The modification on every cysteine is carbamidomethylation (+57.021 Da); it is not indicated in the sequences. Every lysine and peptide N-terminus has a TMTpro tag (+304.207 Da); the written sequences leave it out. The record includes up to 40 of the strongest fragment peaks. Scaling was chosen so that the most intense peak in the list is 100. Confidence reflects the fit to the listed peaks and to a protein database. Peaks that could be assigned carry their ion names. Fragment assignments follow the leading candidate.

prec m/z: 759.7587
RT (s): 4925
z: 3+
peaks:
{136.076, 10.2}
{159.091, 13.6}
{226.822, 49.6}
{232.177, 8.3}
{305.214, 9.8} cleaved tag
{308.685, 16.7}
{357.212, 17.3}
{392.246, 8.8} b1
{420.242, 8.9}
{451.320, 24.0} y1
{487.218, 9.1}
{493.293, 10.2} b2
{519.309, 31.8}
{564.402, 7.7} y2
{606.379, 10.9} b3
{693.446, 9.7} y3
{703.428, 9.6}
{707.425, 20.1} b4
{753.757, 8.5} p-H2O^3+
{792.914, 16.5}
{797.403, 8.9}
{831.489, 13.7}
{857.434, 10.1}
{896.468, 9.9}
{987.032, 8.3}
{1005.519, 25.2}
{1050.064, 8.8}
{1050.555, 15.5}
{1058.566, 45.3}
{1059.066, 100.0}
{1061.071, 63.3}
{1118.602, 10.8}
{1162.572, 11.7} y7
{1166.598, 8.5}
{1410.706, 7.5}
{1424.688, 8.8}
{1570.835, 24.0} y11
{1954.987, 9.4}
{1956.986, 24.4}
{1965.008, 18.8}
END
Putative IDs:
1) STLTPVVISNMDEIK and a sodium ion in place of a proton (+21.982 Da), position not fixed by the fragments [0.90]

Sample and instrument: The protease here was trypsin. The mass spectrometer used for acquisition was Orbitrap Fusion Lumos.